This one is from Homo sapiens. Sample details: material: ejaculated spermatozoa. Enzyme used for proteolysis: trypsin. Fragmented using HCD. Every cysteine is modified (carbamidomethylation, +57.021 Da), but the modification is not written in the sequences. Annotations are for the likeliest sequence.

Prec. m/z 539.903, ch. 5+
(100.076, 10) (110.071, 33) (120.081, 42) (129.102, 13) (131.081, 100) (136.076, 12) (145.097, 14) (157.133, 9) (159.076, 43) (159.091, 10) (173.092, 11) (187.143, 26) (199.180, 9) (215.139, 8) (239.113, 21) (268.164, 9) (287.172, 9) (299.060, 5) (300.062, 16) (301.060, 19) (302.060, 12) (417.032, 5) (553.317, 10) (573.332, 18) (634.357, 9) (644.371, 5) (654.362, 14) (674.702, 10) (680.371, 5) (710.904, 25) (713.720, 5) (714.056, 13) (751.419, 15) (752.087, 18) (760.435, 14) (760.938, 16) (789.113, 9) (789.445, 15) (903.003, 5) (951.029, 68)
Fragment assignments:
a2	131.081
y16 2+	951.029
b2	159.076
Imm-F	120.081
Imm-H	110.071
int(TL-CO)	187.143
y12 2+	710.904
int(TH)	239.113
y13 2+ M+1	760.938
y19 3+	751.419
y20 3+ M+1	789.445
int(AT-CO)	145.097
y11 2+	654.362
y13 2+	760.435
int(AT)	173.092
y16 3+	634.357
y20 3+	789.113
int(TL)	215.139
y18 3+	713.720
Call: SAATLITHPFHVITLRSMVQFIGR
Estimated confidence: highly likely
Calculated mass: 2694.4792 Da | Explained intensity: 69% | Cleavages seen: 8 of 23 | Species: Homo sapiens | Observed mass: 2694.479 Da